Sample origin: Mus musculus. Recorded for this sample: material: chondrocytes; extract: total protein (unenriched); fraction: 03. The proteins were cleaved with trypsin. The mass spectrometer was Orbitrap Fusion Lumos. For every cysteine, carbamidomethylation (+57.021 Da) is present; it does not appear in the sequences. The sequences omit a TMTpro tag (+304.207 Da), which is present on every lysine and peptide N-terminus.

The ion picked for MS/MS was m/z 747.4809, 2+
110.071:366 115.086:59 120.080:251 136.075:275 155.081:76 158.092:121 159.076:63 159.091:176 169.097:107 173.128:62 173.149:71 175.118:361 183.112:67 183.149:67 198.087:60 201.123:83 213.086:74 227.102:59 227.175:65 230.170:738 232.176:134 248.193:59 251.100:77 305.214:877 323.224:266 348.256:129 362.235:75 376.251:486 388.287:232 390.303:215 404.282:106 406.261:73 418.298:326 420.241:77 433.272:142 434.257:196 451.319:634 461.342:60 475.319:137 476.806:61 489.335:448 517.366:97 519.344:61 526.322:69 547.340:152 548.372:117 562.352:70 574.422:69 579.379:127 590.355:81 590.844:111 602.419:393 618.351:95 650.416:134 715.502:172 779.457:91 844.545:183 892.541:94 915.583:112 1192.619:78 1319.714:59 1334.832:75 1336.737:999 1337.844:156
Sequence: ALLLEAQK - 99%
Modifications: only the fixed ones; Chemical formula: C56[13C]14H122N12[15N]4O18; Calculated monoisotopic mass: 1492.9474 Da; Matched intensity: 35%; Backbone bonds with an ion: 7 of 7; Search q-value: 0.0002; Precursor neutral mass: 1492.947 Da; Order not fixed by the main ion series: none
Peak assignments:
| m/z | ion |
|---|---|
| 305.214 | whole tag |
| 451.319 | y1 |
| 376.251 | b1 |
| 489.335 | b2 |
| 602.419 | b3 |
| 844.545 | b5 |
| 715.502 | b4 |
| 650.416 | y3 |
| 348.256 | a1 |
| 579.379 | y2 |
| 915.583 | b6 |
| 892.541 | y5 |
| 779.457 | y4 |
| 562.352 | y2-NH3 |
| 574.422 | a3 |
| 461.342 | a2 |